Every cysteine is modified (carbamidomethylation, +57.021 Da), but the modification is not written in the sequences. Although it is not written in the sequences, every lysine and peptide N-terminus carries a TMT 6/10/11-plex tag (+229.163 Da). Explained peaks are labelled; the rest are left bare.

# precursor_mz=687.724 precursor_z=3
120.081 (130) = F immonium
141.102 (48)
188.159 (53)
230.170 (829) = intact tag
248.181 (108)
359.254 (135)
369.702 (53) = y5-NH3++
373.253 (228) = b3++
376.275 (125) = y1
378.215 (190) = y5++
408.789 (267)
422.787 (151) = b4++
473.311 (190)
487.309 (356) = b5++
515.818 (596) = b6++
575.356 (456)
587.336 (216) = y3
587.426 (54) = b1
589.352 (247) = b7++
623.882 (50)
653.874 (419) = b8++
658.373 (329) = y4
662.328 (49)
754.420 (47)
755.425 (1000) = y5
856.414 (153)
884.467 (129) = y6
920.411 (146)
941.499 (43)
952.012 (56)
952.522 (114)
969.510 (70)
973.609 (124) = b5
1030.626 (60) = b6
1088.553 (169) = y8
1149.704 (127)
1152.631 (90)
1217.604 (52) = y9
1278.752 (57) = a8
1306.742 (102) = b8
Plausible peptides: {"KGTVEGFEPAD(-18.01)NK": 0.90}
Elemental formula: C84[13C]12H152N19[15N]3O27; Explained intensity: 72%; Bond coverage: 10 of 12; Measured neutral mass: 2060.150 Da; Order not fixed by the main ion series: G2-T3, D11-N12

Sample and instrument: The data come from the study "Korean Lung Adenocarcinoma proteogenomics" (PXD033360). Sampled organism(s): Homo sapiens. Conditions of this sample: material: lung tissue; clinical group: never-smoker lung adenocarcinoma without EGFR or ALK alteration; extract: tryptic peptides, high-pH reversed-phase fraction, global proteome; fraction: 12. The sample was digested using trypsin. Spectra were recorded on Q Exactive using HCD fragmentation.